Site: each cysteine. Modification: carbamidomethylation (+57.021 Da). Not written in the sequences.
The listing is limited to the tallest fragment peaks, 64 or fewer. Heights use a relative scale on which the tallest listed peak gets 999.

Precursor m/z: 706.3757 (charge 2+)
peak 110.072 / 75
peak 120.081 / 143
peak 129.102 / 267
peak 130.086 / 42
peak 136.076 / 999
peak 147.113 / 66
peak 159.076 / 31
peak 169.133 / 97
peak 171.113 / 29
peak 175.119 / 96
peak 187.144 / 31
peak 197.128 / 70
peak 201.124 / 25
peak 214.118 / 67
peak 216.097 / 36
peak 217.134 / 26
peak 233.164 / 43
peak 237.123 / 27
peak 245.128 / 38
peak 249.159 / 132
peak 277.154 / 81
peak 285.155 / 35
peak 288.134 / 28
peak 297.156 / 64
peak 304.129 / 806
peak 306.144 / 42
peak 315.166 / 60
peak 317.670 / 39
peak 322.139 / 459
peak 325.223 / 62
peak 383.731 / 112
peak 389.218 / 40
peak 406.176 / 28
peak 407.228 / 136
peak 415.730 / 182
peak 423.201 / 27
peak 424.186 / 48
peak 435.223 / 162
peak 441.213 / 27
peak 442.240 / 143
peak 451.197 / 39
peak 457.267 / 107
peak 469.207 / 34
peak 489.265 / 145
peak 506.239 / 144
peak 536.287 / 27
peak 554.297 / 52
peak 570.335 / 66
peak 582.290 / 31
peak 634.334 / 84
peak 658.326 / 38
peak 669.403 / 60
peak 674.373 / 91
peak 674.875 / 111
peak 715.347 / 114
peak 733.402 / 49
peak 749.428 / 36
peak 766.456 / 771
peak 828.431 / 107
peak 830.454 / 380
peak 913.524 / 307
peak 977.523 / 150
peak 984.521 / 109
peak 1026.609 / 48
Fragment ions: y1 +R = 175.12, y4 +PSM[+15.9949] = 506.24, y5 +K = 634.33, y6 +V = 733.40, y7 +P = 830.45, y7++ = 415.73, y8 +F = 977.52, y8++ = 489.27, b2 +GT = 159.08, b3 +Y = 322.14, b4 +I = 435.22, b5 +F = 582.29, y4-CH4SO = 442.24, y5-CH4SO = 570.34, y6-CH4SO = 669.40, y7-CH4SO = 766.46, y7-CH4SO++ = 383.73, y8-CH4SO = 913.52, y8-CH4SO++ = 457.27, y9-CH4SO = 1026.61, b3-H2O = 304.13, a4 = 407.23, a5 = 554.30, precursor-CH4SO++ = 674.37, internal PV-CO = 169.13, internal PV = 197.13, internal FP-CO = 217.13, internal FP = 245.13, internal YI-CO = 249.16, internal YI = 277.15, internal PVK = 325.22, immonium F = 120.08, immonium Y = 136.08, precursor-CH4SO++ isotope = 674.88
Interpretation: GTYIFPVKPSM[+15.9949]R
Confidence in the match: 99%
PTMs: oxidation on M11
Chemical formula: C65H102N16O17S
Calculated monoisotopic mass: 1410.7330 Da
Precursor error: +2.8 ppm
Share of listed intensity explained: 79%
Backbone bonds with an ion: 8 of 11
Observed mass: 1410.737 Da
Residues whose order the peaks leave open: G1-T2, P9-M11

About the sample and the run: Peptides were generated by digestion with trypsin. Peptides were fragmented with HCD and the spectra were recorded on Q Exactive.